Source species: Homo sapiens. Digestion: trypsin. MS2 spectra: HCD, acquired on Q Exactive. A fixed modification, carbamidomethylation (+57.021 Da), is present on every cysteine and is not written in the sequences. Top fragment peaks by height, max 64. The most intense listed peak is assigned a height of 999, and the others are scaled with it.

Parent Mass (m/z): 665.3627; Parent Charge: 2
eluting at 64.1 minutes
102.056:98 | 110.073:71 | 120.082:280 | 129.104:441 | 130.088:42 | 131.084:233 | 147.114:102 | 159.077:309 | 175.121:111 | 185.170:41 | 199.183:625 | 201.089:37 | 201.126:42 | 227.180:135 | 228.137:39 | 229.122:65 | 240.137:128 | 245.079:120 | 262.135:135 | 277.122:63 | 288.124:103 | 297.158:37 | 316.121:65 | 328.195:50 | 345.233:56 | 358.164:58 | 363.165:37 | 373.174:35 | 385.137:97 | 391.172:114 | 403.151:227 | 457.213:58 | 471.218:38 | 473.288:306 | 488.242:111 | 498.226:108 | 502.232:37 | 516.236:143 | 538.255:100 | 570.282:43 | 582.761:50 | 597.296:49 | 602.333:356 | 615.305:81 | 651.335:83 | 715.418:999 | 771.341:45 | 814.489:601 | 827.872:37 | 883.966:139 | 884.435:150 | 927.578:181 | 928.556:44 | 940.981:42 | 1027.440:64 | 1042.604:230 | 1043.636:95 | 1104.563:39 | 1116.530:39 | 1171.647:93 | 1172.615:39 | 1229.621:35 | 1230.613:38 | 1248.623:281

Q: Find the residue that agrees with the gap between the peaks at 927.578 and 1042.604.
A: The two peaks differ by 115.026; this matches aspartate (D), residue mass 115.027.

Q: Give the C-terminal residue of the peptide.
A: Arginine, i.e. R.

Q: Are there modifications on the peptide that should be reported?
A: No reportable modification.

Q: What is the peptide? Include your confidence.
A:
1) SAEDLVLEGAGLR, 99%

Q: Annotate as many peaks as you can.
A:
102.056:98 [immonium E] | 110.073:71 [n/a] | 120.082:280 [n/a] | 129.104:441 [n/a] | 130.088:42 [n/a] | 131.084:233 [a2] | 147.114:102 [n/a] | 159.077:309 [b2] | 175.121:111 [y1] | 185.170:41 [n/a] | 199.183:625 [n/a] | 201.089:37 [internal AE] | 201.126:42 [internal DL-CO] | 227.180:135 [n/a] | 228.137:39 [n/a] | 229.122:65 [internal DL] | 240.137:128 [n/a] | 245.079:120 [internal ED] | 262.135:135 [n/a] | 277.122:63 [n/a] | 288.124:103 [b3] | 297.158:37 [n/a] | 316.121:65 [n/a] | 328.195:50 [n/a] | 345.233:56 [y3] | 358.164:58 [internal EDL] | 363.165:37 [n/a] | 373.174:35 [n/a] | 385.137:97 [b4-H2O] | 391.172:114 [n/a] | 403.151:227 [b4] | 457.213:58 [n/a] | 471.218:38 [n/a] | 473.288:306 [y5] | 488.242:111 [a5] | 498.226:108 [b5-H2O] | 502.232:37 [n/a] | 516.236:143 [b5] | 538.255:100 [n/a] | 570.282:43 [n/a] | 582.761:50 [n/a] | 597.296:49 [b6-H2O] | 602.333:356 [y6] | 615.305:81 [b6] | 651.335:83 [n/a] | 715.418:999 [y7] | 771.341:45 [n/a] | 814.489:601 [y8] | 827.872:37 [n/a] | 883.966:139 [n/a] | 884.435:150 [n/a] | 927.578:181 [y9] | 928.556:44 [n/a] | 940.981:42 [n/a] | 1027.440:64 [n/a] | 1042.604:230 [y10] | 1043.636:95 [n/a] | 1104.563:39 [n/a] | 1116.530:39 [n/a] | 1171.647:93 [y11] | 1172.615:39 [n/a] | 1229.621:35 [n/a] | 1230.613:38 [n/a] | 1248.623:281 [n/a]

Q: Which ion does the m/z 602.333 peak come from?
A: The peak at m/z 602.333 belongs to y6, i.e. the last 6 residues (EGAGLR), charge 1+.

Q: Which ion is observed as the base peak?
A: m/z: 715.418 | Ion: y7 | Description: the last 7 residues (LEGAGLR), charge 1+